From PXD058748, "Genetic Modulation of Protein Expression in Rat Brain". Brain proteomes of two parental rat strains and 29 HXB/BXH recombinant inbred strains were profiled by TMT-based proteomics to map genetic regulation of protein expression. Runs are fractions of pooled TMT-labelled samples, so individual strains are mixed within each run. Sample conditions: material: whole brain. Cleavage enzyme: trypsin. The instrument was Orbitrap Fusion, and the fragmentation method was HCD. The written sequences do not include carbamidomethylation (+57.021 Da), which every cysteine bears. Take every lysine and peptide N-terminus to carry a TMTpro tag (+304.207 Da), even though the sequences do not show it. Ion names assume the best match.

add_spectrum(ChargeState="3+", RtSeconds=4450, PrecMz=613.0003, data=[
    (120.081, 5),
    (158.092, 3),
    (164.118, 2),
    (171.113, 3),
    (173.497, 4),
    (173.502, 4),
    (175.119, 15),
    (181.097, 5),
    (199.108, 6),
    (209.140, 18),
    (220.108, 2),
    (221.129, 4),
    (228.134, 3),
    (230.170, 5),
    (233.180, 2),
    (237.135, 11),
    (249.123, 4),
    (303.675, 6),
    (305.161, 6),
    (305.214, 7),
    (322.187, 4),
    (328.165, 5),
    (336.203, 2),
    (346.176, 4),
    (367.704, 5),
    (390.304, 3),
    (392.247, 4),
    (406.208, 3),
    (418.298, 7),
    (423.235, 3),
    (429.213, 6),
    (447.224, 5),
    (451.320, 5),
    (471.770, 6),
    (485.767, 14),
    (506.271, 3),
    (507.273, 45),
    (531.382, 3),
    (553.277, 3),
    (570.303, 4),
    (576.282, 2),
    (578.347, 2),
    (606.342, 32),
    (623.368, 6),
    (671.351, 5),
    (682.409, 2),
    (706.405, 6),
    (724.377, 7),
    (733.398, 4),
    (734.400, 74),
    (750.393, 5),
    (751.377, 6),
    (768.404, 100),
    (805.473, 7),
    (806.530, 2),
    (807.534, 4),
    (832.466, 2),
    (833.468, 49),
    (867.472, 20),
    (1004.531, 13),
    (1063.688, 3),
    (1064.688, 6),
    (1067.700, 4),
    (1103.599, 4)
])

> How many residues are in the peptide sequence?
A total of 13 residues.

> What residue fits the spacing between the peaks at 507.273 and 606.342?
A residue mass of 99.068, that of valine (V), matches the observed gap of 99.069.

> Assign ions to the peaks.
y1 +R (175.119) | y2 +F (322.187) | y3 +T (423.235) | y4 +F (570.303) | y5 +T (671.351) | y6 +P (768.404) | y7 +V (867.472) | y8 +H (1004.531) | y9 +V (1103.599) | b1 +S (392.247) | b2 +D (507.273) | b3 +V (606.342) | b4 +Q (734.400) | b5 +V (833.468) | b6^2 +H (485.767) | y1-NH3 (158.092) | y2-NH3 (305.161) | y3-NH3 (406.208) | y4-NH3 (553.277) | y6-H2O (750.393) | y6-NH3 (751.377) | a3 (578.347) | a4 (706.405) | a5 (805.473) | internal PT-CO (171.113) | internal PT-H2O (181.097) | internal PT (199.108) | internal VH-CO (209.140) | internal TF-CO (221.129) | internal VQ (228.134) | internal VH (237.135) | internal TF (249.123) | internal PTF-H2O (328.165) | internal VHV (336.203) | internal PTF (346.176) | internal PTFT (447.224) | imm F (120.081) | tag ion (305.214)

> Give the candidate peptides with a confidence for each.
SDVQVHVPTFTFR 99%

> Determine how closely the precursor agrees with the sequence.
The theoretical m/z is 613.0024, which gives an error of -3.5 ppm.

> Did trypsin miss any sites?
There are none.

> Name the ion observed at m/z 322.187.
m/z 322.187 is labelled y2, which refers to the last 2 residues (FR), charge 1+.

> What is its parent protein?
Interferon-inducible double-stranded RNA-dependent protein kinase activator A (Prkra, Q4V8C7), residues 57 to 69.